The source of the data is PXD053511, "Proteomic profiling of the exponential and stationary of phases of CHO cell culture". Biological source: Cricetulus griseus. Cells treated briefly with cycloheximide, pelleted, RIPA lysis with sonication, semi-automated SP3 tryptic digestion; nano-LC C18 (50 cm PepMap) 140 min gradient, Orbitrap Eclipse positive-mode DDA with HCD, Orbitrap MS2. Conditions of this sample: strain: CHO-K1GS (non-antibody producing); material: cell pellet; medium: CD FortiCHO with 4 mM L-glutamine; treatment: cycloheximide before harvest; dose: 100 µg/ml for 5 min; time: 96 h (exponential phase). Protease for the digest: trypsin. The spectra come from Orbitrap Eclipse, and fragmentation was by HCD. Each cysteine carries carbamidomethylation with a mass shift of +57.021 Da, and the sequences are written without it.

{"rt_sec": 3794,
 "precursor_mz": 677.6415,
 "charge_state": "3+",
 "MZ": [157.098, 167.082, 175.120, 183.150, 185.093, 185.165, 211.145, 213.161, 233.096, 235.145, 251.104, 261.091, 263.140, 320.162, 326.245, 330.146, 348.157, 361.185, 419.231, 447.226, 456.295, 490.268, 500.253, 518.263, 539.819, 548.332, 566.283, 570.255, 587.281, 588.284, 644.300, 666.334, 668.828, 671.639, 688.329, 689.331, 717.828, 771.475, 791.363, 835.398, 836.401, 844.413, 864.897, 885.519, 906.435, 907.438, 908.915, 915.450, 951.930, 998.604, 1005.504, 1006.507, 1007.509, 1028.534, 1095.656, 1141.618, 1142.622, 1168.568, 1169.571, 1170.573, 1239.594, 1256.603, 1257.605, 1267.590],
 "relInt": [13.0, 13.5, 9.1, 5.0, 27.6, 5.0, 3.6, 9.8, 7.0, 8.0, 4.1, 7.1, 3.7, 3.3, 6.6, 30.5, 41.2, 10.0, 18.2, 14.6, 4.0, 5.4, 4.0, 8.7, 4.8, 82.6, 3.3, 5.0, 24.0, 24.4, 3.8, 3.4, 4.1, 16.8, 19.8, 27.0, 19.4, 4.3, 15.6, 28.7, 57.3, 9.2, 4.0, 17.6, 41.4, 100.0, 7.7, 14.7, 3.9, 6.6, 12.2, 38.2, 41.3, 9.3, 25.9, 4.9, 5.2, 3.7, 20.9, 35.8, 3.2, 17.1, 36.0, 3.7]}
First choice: QSSFFGMDRPSQPRDEF
ID confidence: 90%
Could also be: nothing close
Modified residues: none
Calculated monoisotopic mass: 2029.8952 Da
Share of listed intensity explained: 4%
Protein: GDP-fucose protein O-fucosyltransferase 1 (POFUT1, P83337)
Protein positions: 376-392
Taxon: Cricetulus griseus
Order taken from the database: G6-D8, R9-F17
Peaks accounted for: 566.283 is y9²⁺; 717.828 is y12²⁺; 864.897 is y14²⁺; 951.930 is y16²⁺; 671.639 is precursor-H2O³⁺
Likely also present: LVILANNCPALR, charge 2, m/z 677.39; its peaks: 175.120 is y1; 213.161 is b2; 326.245 is b3; 456.295 is y4; 844.413 is y7; 915.450 is y8; 1028.534 is y9; 1141.618 is y10